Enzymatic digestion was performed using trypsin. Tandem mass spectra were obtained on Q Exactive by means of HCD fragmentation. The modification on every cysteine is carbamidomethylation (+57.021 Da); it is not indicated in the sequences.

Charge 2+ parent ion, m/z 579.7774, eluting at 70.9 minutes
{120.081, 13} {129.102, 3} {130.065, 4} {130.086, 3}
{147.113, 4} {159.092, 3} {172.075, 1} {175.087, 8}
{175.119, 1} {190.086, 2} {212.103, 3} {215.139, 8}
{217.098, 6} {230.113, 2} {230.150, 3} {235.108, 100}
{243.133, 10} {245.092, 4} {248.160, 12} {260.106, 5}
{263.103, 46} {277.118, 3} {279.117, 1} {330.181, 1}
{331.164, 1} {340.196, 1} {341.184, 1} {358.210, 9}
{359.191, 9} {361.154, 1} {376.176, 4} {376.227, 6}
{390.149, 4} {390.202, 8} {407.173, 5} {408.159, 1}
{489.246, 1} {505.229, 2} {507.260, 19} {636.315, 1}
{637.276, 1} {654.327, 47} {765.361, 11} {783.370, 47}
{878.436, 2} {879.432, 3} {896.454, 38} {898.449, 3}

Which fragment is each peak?
120.081  Imm-F
129.102  y1-H2O+
130.086  y1-NH3+
147.113  y1+
212.103  int. QT-H2O
215.139  int. LE-CO
230.113  int. QT
230.150  y2-H2O+
235.108  a2+
243.133  int. LE
245.092  b2-H2O+
248.160  y2+
260.106  int. MQ
263.103  b2+
277.118  int. EF
279.117  int. FM
358.210  y3-H2O+
359.191  y3-NH3+
361.154  int. MQT
390.149  int. EFM-H2O
390.202  int. FLE
407.173  int. FMQ
408.159  int. EFM
489.246  y4-H2O+
505.229  b4+
507.260  y4+
636.315  y5-H2O+
654.327  y5+
765.361  y6-H2O+
783.370  y6+
878.436  y7-H2O+
879.432  y7-NH3+
896.454  y7+

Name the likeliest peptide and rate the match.
DFLEFMQTK
Reliability: confident, 99%
Other possibilities: none

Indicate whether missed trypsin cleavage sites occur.
Zero missed sites.